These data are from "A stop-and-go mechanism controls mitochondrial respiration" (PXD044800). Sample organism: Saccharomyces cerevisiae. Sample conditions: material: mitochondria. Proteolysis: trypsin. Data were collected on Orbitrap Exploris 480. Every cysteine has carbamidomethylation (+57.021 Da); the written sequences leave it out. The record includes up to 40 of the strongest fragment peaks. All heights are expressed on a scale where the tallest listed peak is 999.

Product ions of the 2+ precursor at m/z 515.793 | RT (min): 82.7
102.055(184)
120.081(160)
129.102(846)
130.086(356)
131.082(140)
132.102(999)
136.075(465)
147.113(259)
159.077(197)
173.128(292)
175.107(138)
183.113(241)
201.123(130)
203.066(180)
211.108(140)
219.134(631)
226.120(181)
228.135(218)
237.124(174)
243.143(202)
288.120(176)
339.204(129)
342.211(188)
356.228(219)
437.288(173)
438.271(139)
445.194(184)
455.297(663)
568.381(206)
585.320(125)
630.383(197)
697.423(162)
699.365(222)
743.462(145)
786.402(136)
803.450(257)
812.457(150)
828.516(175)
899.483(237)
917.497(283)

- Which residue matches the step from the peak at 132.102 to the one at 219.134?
  With a residue mass of 87.032, serine (S) matches the gap of 87.032.

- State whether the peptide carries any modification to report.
  None.

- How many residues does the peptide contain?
  9 residues long.

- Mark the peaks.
  m/z 132.102: y1 +I
m/z 219.134: y2 +S
m/z 803.450: y7
m/z 917.497: y8 +N
m/z 228.135: b2 +LN
m/z 356.228: b3 +K
m/z 455.297: b4 +V
m/z 568.381: b5 +L
m/z 697.423: b6 +E
m/z 812.457: b7 +D
m/z 899.483: b8 +S
m/z 201.123: y2-H2O
m/z 445.194: y4-H2O
m/z 211.108: b2-NH3
m/z 339.204: b3-NH3
m/z 437.288: b4-H2O
m/z 438.271: b4-NH3
m/z 203.066: DS internal
m/z 243.143: NK internal
m/z 342.211: NKV internal
m/z 102.055: E immonium

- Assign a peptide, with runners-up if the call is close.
  LNKVLEDSI
Match probability: 0.99

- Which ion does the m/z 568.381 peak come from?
  mz=568.381; ion=b5; description=the first 5 residues (LNKVL), charge 1+

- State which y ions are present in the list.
  y1, y2, y7 and y8.